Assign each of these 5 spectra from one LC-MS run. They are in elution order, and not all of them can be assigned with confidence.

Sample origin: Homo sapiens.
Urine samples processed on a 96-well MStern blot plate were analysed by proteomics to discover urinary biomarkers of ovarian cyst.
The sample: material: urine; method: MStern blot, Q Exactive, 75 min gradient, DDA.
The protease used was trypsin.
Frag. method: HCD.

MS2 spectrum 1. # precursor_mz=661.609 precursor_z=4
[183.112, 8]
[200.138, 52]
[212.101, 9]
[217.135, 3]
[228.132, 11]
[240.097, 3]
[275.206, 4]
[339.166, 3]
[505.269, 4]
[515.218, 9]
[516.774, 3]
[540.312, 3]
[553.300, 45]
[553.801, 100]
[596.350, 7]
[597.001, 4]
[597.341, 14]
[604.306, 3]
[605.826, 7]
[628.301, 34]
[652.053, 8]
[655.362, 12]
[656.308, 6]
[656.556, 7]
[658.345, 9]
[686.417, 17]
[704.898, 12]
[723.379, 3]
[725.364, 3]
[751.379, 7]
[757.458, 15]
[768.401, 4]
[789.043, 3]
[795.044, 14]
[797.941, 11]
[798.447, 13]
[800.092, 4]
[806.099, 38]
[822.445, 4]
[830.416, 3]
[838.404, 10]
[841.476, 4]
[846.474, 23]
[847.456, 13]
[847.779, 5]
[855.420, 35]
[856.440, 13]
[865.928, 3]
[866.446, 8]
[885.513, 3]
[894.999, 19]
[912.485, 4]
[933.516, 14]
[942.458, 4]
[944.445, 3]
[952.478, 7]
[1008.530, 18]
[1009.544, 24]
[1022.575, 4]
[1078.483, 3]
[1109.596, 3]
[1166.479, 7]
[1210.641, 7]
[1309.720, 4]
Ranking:
- NILDRQDPPSVVVTSHQAPGEKKK	confident
Fragment assignments:
200.138 a2
228.132 b2
275.206 y2
515.218 DRQD internal
540.312 PGEKK internal
597.001 y17^3
605.826 y11^2
655.362 y12^2
686.417 y6
704.898 y13^2
723.379 b6-NH3
757.458 y7
768.401 y21^3
797.941 y15^2
798.447 y15^2 M+1
806.099 y22^3
838.404 b7-NH3
846.474 y16^2
855.420 b7
885.513 y8
894.999 y17^2
952.478 b8
1022.575 y9
1109.596 y10
1210.641 y11
1309.720 y12

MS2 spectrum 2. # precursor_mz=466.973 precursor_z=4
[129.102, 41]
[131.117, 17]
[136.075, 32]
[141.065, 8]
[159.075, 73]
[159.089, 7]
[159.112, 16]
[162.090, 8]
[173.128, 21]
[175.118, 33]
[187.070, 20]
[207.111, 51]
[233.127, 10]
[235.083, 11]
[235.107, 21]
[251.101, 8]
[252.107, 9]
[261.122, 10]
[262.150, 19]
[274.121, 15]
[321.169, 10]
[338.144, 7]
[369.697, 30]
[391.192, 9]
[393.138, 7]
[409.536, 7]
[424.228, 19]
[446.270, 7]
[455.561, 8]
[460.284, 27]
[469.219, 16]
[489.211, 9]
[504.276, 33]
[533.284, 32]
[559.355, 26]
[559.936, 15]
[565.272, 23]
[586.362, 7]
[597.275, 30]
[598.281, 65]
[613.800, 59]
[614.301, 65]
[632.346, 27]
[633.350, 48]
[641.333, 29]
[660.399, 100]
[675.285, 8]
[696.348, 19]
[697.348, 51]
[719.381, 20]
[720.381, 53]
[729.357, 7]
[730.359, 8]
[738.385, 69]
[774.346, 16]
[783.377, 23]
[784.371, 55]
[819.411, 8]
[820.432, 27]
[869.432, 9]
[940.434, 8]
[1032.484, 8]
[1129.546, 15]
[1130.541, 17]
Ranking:
- DASLN(+0.98)HPPYMPHLESR	leaning
- DASLNHPPYMPHLESR with an M+1 precursor	doubtful
Fragment assignments (best match):
136.075 Y immonium
159.075 a2
175.118 y1
187.070 b2
262.150 y2
321.169 y5^2
369.697 y6^2
391.192 y3
409.536 y10^3
489.211 PPYM internal
504.276 y4
565.272 y9^2
613.800 y10^2
614.301 y10^2 M+1
641.333 y5
720.381 y6-H2O
738.385 y6
869.432 y7
1032.484 y8
1129.546 y9
1130.541 y9 M+1

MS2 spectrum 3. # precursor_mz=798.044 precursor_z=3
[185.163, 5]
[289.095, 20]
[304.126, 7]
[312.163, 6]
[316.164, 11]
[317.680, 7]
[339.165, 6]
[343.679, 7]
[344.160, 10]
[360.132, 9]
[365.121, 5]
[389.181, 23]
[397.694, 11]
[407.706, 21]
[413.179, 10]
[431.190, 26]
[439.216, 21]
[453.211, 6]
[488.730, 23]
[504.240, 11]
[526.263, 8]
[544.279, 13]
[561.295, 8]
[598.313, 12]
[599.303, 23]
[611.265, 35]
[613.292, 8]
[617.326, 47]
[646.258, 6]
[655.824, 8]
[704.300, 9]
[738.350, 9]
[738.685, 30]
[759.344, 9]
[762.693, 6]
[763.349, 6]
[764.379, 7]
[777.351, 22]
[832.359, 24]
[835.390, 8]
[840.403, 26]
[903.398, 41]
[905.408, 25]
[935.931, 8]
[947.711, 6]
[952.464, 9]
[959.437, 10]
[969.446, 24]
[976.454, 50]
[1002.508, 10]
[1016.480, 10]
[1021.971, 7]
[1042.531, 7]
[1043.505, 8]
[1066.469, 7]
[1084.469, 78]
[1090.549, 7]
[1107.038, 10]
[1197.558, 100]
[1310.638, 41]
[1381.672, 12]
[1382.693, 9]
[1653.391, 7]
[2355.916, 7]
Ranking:
- (+42.01)-M(+15.99)YGISLC(+57.02)QAILDETKGDYEK	fairly confident
Fragment assignments:
360.132 C(+57.02)QA internal
439.216 y3
611.265 y5
655.824 y11^2
835.390 y14^2
840.403 y7
969.446 y8
1066.469 y9-H2O
1084.469 y9
1197.558 y10
1310.638 y11
1381.672 y12

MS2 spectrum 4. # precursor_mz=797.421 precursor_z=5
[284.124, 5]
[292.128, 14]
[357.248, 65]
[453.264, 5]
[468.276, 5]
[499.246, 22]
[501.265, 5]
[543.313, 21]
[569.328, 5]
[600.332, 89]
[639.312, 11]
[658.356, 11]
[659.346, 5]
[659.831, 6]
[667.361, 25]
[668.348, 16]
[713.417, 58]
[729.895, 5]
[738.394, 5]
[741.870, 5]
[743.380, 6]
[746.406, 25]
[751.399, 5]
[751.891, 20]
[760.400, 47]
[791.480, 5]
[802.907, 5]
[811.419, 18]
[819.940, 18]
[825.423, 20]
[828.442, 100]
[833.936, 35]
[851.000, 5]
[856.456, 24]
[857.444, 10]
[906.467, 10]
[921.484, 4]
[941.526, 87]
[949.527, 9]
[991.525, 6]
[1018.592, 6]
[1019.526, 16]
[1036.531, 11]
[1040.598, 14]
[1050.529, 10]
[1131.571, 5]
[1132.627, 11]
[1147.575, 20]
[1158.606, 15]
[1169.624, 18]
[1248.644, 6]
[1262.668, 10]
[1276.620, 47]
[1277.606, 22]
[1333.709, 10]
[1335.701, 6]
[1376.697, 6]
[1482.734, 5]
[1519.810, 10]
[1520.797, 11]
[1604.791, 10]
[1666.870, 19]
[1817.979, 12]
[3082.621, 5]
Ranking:
- AILDKLHNLNSNWFPEGSKPFIYQEVIDLGGEPIK with an M+1 precursor	fairly confident
Fragment assignments:
284.124 PEG internal
292.128 YQ internal
357.248 y3
453.264 b8^2
468.276 y4-H2O
499.246 PEGSK internal
543.313 y5
600.332 y6
658.356 b12-H2O^2
667.361 b12^2
713.417 y7
751.399 b13-H2O^2
751.891 b13-NH3^2
760.400 b13^2
791.480 b7
811.419 y8-NH3
825.423 b14-NH3^2
828.442 y8
833.936 b14^2
941.526 y9
1018.592 b9
1040.598 y10
1131.571 b20^2
1132.627 b10
1158.606 y21^2
1169.624 y11
1333.709 b12
1482.734 y26^2
1519.810 b13
1666.870 b14
1817.979 y16

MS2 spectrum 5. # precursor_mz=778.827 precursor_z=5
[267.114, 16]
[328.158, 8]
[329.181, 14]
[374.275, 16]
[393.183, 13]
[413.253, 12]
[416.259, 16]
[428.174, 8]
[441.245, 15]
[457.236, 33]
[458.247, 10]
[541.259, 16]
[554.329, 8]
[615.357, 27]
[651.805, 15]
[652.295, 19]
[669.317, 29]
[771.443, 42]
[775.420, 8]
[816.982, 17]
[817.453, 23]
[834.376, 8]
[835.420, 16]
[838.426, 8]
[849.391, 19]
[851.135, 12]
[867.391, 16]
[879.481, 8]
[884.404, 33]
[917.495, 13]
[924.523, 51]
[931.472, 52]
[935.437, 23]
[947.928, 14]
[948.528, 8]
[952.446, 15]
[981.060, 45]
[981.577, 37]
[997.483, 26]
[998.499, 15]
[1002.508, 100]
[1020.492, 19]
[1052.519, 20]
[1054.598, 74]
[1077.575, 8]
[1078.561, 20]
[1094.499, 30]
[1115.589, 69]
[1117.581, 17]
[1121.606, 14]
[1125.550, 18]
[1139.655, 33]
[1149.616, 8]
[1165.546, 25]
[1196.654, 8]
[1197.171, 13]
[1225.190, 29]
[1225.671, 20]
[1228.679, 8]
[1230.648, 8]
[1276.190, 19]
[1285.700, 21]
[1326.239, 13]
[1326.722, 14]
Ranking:
- TLNQPDSQLQLTTGN(+0.98)GLFLSEGLKLVDKFLEDVKK	tentative
- TLNQPDSQLQLTTGNGLFLSEGLKLVDKFLEDVKK with an M+1 precursor	tentative
Fragment assignments (best match):
329.181 b3
374.275 y3
428.174 QPDS internal
457.236 b4
541.259 PDSQL internal
652.295 b6-NH3
669.317 b6
775.420 p-NH3^5
817.453 y22^3
851.135 y23^3
867.391 b8-NH3
884.404 b8
924.523 y16^2
981.060 y17^2
997.483 b9
1054.598 y18^2
1121.606 y9
1125.550 b10
1139.655 y20^2
1197.171 y21^2
1225.671 y22^2
1276.190 y23^2
1326.722 y24^2